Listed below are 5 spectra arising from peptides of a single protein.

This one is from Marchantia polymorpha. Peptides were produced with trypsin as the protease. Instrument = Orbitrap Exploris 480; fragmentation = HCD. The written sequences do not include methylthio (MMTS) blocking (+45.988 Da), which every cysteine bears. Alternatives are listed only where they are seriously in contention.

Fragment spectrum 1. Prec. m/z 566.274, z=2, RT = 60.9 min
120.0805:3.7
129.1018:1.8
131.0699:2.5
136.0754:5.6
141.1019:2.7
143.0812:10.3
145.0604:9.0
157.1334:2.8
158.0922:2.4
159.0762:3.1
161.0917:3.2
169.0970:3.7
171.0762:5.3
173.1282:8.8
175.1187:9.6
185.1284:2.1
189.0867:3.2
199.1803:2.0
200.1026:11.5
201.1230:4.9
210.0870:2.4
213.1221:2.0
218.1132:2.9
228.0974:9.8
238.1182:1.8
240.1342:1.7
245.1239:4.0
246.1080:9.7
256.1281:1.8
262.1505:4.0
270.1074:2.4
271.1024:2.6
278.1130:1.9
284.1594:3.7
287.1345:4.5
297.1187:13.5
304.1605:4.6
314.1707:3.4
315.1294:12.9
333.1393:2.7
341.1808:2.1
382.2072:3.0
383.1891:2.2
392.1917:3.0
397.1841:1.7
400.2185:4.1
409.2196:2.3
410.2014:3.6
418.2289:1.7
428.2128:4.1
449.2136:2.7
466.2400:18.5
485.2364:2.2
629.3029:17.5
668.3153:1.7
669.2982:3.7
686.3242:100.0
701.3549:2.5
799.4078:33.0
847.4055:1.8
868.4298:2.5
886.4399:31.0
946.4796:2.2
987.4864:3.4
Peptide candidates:
1. SGTSLGYGFSR (prob. 99%)
Labelled peaks: 120.0805 -> imm(F) | 136.0754 -> imm(Y) | 145.0604 -> b2 | 158.0922 -> y1-NH3 | 159.0762 -> internal-GT | 161.0917 -> internal-TS-CO | 171.0762 -> internal-TS-H2O | 173.1282 -> internal-SL-CO | 175.1187 -> y1 | 189.0867 -> internal-TS | 201.1230 -> internal-SL | 218.1132 -> a3 | 228.0974 -> b3-H2O | 245.1239 -> y2-NH3 | 246.1080 -> b3 | 262.1505 -> y2 | 278.1130 -> internal-GYG | 315.1294 -> b4-H2O | 333.1393 -> b4 | 392.1917 -> y3-NH3 | 409.2196 -> y3 | 428.2128 -> b5-H2O | 449.2136 -> y4-NH3 | 466.2400 -> y4 | 485.2364 -> b6-H2O | 629.3029 -> y5 | 668.3153 -> y6-H2O | 669.2982 -> y6-NH3 | 686.3242 -> y6 | 799.4078 -> y7 | 868.4298 -> y8-H2O | 886.4399 -> y8 | 987.4864 -> y9

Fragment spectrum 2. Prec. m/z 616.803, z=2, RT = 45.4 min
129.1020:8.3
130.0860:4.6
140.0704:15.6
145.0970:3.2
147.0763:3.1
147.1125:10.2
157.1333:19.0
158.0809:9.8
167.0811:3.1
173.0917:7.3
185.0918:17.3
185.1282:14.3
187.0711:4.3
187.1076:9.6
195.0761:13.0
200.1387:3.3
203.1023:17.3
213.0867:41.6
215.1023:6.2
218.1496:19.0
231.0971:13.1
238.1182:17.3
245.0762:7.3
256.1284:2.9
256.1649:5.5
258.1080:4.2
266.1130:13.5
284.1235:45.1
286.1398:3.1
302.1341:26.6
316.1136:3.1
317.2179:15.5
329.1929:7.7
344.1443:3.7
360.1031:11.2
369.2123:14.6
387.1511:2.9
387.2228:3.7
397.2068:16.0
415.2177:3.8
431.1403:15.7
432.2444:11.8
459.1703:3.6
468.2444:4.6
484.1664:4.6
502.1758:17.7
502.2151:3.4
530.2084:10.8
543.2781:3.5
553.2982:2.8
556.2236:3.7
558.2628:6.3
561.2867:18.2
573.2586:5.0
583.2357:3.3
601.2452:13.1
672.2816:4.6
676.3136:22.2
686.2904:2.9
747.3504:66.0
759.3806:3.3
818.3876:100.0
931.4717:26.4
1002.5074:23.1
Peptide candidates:
1. ETALAADEDVAK (prob. 99%)
Labelled peaks: 129.1020 -> y1-H2O | 130.0860 -> y1-NH3 | 145.0970 -> internal-TA-CO | 147.1125 -> y1 | 157.1333 -> internal-AL-CO | 173.0917 -> internal-TA | 185.1282 -> internal-AL | 187.0711 -> internal-AD | 187.1076 -> internal-DV-CO | 200.1387 -> y2-H2O | 203.1023 -> a2 | 213.0867 -> b2-H2O | 215.1023 -> internal-DV | 218.1496 -> y2 | 231.0971 -> b2 | 245.0762 -> internal-DE | 256.1649 -> internal-ALA | 258.1080 -> internal-AAD | 284.1235 -> b3-H2O | 286.1398 -> internal-DVA | 302.1341 -> b3 | 316.1136 -> internal-ADE | 317.2179 -> y3 | 344.1443 -> internal-EDV | 360.1031 -> internal-DED | 387.1511 -> internal-AADE | 387.2228 -> a4 | 397.2068 -> b4-H2O | 415.2177 -> b4 | 431.1403 -> internal-ADED | 432.2444 -> y4 | 459.1703 -> internal-DEDV | 468.2444 -> b5-H2O | 543.2781 -> y5-H2O | 561.2867 -> y5 | 676.3136 -> y6 | 747.3504 -> y7 | 818.3876 -> y8 | 931.4717 -> y9 | 1002.5074 -> y10

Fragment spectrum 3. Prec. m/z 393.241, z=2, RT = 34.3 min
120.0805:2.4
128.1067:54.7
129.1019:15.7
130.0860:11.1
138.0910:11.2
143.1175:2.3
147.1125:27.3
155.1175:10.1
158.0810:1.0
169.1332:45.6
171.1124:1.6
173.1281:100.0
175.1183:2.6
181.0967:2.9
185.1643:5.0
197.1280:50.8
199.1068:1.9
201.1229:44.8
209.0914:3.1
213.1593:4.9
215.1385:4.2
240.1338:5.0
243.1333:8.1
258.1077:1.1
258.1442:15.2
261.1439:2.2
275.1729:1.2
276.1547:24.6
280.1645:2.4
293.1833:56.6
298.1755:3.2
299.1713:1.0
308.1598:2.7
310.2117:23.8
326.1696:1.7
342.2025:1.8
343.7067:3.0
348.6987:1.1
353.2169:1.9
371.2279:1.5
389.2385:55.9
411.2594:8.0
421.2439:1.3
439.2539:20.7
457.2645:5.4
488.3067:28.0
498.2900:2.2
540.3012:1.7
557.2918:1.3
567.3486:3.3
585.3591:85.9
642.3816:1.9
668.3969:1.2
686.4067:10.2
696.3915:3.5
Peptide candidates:
1. VTPVLEK (prob. 99%)
Labelled peaks: 129.1019 -> y1-H2O | 130.0860 -> y1-NH3 | 147.1125 -> y1 | 169.1332 -> internal-PV-CO | 171.1124 -> internal-TP-CO | 173.1281 -> a2 | 181.0967 -> internal-TP-H2O | 185.1643 -> internal-VL-CO | 197.1280 -> internal-PV | 199.1068 -> internal-TP | 201.1229 -> b2 | 213.1593 -> internal-VL | 215.1385 -> internal-LE-CO | 243.1333 -> internal-LE | 258.1442 -> y2-H2O | 276.1547 -> y2 | 280.1645 -> b3-H2O | 293.1833 -> y5++ | 298.1755 -> b3 | 310.2117 -> internal-PVL | 342.2025 -> internal-VLE | 343.7067 -> y6++ | 371.2279 -> y3-H2O | 389.2385 -> y3 | 411.2594 -> internal-TPVL | 439.2539 -> internal-PVLE | 488.3067 -> y4 | 567.3486 -> y5-H2O | 585.3591 -> y5 | 668.3969 -> y6-H2O | 686.4067 -> y6

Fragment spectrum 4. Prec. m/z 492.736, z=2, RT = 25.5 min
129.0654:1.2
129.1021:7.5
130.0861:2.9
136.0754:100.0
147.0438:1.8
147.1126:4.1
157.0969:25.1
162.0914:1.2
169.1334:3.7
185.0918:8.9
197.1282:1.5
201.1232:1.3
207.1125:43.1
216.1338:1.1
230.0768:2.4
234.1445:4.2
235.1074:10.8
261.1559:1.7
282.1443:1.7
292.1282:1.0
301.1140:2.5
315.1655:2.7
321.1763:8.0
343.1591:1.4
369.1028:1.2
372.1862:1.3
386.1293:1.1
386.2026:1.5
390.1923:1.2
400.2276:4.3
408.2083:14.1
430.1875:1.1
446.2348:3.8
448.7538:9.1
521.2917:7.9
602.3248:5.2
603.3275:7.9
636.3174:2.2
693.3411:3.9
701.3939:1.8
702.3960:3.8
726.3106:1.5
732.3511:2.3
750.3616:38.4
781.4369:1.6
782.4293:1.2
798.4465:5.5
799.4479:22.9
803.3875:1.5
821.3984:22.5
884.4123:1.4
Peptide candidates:
1. YAGGDISSSK (prob. 99%)
Labelled peaks: 129.0654 -> internal-AG | 129.1021 -> y1-H2O | 130.0861 -> y1-NH3 | 136.0754 -> imm(Y) | 147.1126 -> y1 | 201.1232 -> internal-IS | 207.1125 -> a2 | 216.1338 -> y2-H2O | 230.0768 -> internal-GGD | 234.1445 -> y2 | 235.1074 -> b2 | 292.1282 -> b3 | 301.1140 -> internal-AGGD | 321.1763 -> y3 | 343.1591 -> internal-GGDI | 408.2083 -> y4 | 521.2917 -> y5 | 636.3174 -> y6 | 693.3411 -> y7 | 732.3511 -> y8-H2O | 750.3616 -> y8 | 803.3875 -> y9-H2O | 821.3984 -> y9
Likely also present: SPPVGVGQGGK, charge 2, m/z 491.77; its peaks: 185.0918 -> b2 | 261.1559 -> y3 | 282.1443 -> b3 | 446.2348 -> y5 | 602.3248 -> y7 | 701.3939 -> y8 | 798.4465 -> y9

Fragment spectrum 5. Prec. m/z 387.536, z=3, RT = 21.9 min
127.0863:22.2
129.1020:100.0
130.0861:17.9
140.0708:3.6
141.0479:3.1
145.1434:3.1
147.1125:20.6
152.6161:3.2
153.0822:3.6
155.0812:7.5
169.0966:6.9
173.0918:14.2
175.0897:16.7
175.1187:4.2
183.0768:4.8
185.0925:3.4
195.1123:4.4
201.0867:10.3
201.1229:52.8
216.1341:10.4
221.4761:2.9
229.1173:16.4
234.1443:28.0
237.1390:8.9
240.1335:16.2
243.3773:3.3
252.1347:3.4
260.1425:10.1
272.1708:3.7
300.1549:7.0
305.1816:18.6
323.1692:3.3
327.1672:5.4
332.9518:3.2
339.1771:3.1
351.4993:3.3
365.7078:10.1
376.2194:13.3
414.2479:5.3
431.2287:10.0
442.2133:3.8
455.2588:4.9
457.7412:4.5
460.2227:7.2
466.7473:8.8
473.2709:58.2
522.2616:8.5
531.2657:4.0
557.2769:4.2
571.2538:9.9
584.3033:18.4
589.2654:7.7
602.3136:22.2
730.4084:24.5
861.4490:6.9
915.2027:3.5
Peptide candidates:
1. VEAMKEPAASK (prob. 99%)
Labelled peaks: 129.1020 -> y1-H2O | 130.0861 -> y1-NH3 | 147.1125 -> y1 | 169.0966 -> internal-PA | 173.0918 -> internal-EA-CO | 183.0768 -> internal-EA-H2O | 201.0867 -> internal-EA | 201.1229 -> a2 | 216.1341 -> y2-H2O | 229.1173 -> b2 | 234.1443 -> y2 | 237.1390 -> y5++ | 240.1335 -> internal-PAA | 260.1425 -> internal-MK | 300.1549 -> b3 | 305.1816 -> y3 | 327.1672 -> internal-PAAS | 365.7078 -> y7++ | 376.2194 -> y4 | 431.2287 -> y8++ | 455.2588 -> y5-H2O | 457.7412 -> y9-H2O++ | 460.2227 -> internal-EAMK | 466.7473 -> y9++ | 473.2709 -> y5 | 522.2616 -> y10-H2O++ | 531.2657 -> y10++ | 584.3033 -> y6-H2O | 602.3136 -> y6 | 730.4084 -> y7 | 861.4490 -> y8

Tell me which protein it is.
RCK N-terminal domain-containing protein (MARPO_0055s0072, A0A2R6WVD4).

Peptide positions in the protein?
YAGGDISSSK (186-195), ETALAADEDVAK (458-469), VTPVLEK (569-575), VEAMKEPAASK (589-599), SGTSLGYGFSR (1281-1291).

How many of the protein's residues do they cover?
51 of 1321 residues, which is 4%.